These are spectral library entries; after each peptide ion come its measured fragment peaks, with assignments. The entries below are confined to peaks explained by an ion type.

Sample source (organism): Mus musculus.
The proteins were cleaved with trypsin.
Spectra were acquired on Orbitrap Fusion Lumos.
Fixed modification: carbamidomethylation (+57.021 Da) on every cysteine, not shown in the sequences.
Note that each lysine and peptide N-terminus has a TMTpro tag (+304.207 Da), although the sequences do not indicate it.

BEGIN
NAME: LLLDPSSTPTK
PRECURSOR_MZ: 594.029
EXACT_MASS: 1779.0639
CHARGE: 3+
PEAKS
157.097 | 47 <int. PS-CO> / 167.081 | 38 <int. PS-H2O> / 171.113 | 49 <int. TP-CO> / 185.092 | 70 <int. PS> / 199.107 | 27 <int. TP> / 229.118 | 36 <int. LD>
305.214 | 104 <whole tag> / 390.303 | 83 <a1> / 418.298 | 354 <b1> / 451.319 | 346 <y1> / 503.387 | 29 <a2> / 531.382 | 380 <b2>
534.356 | 26 <y2-H2O> / 552.367 | 321 <y2> / 644.466 | 216 <b3> / 649.420 | 674 <y3> / 750.467 | 34 <y4> / 759.492 | 999 <b4>
943.576 | 29 <b6> / 1012.597 | 40 <b7-H2O>
END
P(correct): 99%

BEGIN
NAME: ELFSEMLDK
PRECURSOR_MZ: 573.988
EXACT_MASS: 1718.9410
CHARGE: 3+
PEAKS
120.081 | 440 <imm. F> / 305.214 | 233 <whole tag> / 434.257 | 379 <b1> / 451.320 | 975 <y1> / 547.340 | 634 <b2> / 566.346 | 999 <y2>
679.430 | 406 <y3> / 694.409 | 408 <b3> / 763.430 | 378 <b4-H2O> / 781.439 | 304 <b4> / 882.488 | 181 <a5> / 892.470 | 189 <b5-H2O>
910.482 | 961 <b5> / 1041.522 | 180 <b6>
END
P(correct): 99%